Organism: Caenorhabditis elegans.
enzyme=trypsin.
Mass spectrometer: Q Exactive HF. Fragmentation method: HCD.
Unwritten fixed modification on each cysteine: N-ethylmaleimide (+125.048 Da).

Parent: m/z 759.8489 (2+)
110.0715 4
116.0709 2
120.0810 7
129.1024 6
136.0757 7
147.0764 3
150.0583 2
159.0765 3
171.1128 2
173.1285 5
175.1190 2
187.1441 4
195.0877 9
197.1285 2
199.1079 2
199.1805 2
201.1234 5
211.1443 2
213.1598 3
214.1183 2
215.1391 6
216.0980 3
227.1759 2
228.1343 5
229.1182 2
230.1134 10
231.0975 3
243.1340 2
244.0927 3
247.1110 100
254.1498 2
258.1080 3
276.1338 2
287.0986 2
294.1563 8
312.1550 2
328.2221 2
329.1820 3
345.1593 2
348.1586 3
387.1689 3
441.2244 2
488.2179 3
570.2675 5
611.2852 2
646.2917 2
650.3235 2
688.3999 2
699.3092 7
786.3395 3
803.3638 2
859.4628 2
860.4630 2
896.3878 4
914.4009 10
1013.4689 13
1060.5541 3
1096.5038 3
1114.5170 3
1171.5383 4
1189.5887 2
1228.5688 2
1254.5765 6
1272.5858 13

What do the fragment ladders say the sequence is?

Precursor: m/z 759.8489; charge: 2+; neutral mass: 1517.683 Da.

For the y series, read from the C-terminus and start from water plus a proton (19.018):
y1 150.0583: +131.0405 = M
y2 247.1110: +97.0527 = P
y3 348.1586: +101.0476 = T
Delta (MH+ - last y): 1170.53 = residues left unassigned

b series, read from the N-terminus, beginning at a proton (1.007):
b2 195.0877: +194.0804 = a gap that may be G + H (this step gives no order)
b3 294.1563: +99.0686 = V
b4 441.2244: +147.0681 = F
b5 570.2675: +129.0431 = E
b6 699.3092: +129.0417 = E
b7 786.3395: +87.0303 = S
b8 914.4009: +128.0614 = Q
b9 1013.4689: +99.0680 = V
b10 1114.5170: +101.0481 = T
b11 1171.5383: +57.0213 = G
b12 1272.5858: +101.0475 = T
Remaining mass between the last b ion and MH+ - H2O: 228.09 = a gap that may be D + L/I, or E + V, or M + P, or N + N (this step gives no order)

Sequence with mass gaps: <194.0804>VFEESQVTGTPM.

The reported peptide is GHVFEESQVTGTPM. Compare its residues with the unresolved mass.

GH accounts for the 194.0804 gap (calc. 194.080).
Calculated mass 1517.682 Da; observed 1517.683 Da.

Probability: 99%
Fragment matches: 110.0715 -> Imm-H | 120.0810 -> Imm-F | 150.0583 -> y1+ | 159.0765 -> int TG | 171.1128 -> int TP-CO | 173.1285 -> int VT-CO | 195.0877 -> b2+ | 199.1079 -> int TP | 201.1234 -> int VT | 216.0980 -> int SQ | 228.1343 -> int QV | 247.1110 -> y2+ | 294.1563 -> b3+ | 329.1820 -> int QVT | 348.1586 -> y3+ | 387.1689 -> y4-H2O+ | 441.2244 -> b4+ | 488.2179 -> y5-H2O+ | 570.2675 -> b5+ | 699.3092 -> b6+ | 786.3395 -> b7+ | 803.3638 -> y8-NH3+ | 896.3878 -> b8-H2O+ | 914.4009 -> b8+ | 1013.4689 -> b9+ | 1096.5038 -> b10-H2O+ | 1114.5170 -> b10+ | 1171.5383 -> b11+ | 1254.5765 -> b12-H2O+ | 1272.5858 -> b12+